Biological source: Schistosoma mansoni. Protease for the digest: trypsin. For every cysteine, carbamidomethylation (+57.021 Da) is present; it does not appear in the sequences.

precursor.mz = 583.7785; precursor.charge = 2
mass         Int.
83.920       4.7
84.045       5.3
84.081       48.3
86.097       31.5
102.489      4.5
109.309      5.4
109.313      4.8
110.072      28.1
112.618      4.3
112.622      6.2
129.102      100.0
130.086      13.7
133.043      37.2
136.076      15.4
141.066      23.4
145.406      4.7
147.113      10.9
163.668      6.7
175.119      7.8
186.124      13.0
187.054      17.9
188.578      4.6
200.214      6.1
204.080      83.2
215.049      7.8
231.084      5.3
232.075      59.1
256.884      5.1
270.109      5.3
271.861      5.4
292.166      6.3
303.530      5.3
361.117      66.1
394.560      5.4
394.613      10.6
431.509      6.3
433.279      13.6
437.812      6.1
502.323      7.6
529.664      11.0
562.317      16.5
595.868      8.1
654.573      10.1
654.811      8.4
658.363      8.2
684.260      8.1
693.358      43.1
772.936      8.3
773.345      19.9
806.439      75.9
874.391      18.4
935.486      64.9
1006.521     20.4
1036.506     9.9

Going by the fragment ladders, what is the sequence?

The precursor, m/z 583.7785 with charge state 2+, has neutral mass 1165.542 Da.

y ions: C-terminus first, starting mass water plus a proton (19.018):
y1 147.113: +128.095 = K
y(n) 433.279: +286.166 = unidentified residues
y(n) 562.317: +129.038 = E
y(n) 693.358: +131.041 = M
y(n) 806.439: +113.081 = L/I
y(n) 935.486: +129.047 = E
y(n) 1006.521: +71.035 = A
Gap from the last y ion to MH+: 160.03 = C(+57.02)

In the b series, reading runs from the N-terminus and begins at a proton (1.007):
b2 232.075: +231.068 = a gap, perhaps A + C(+57.02)
b3 361.117: +129.042 = E

Reading, N- to C-terminus: CAELME{286.166}K (unresolved stretches are given as masses). Each L may be isoleucine.

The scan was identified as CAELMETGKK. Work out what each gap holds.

- TGK: calculated 286.164, observed 286.166
Total: 1165.547 Da calculated, 1165.542 Da from the precursor.

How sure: confident, 99%
Ion assignments:
129.102 y1-H2O+
204.080 a2+
806.439 y7+
361.117 b3+
935.486 y8+
232.075 b2+
84.081 K-NH3 immonium
693.358 y6+
133.043 a1+
86.097 L/I immonium
1006.521 y9+
562.317 y5+
130.086 y1-NH3+
433.279 y4+
186.124 internal-GK
147.113 y1+
84.045 E-H2O immonium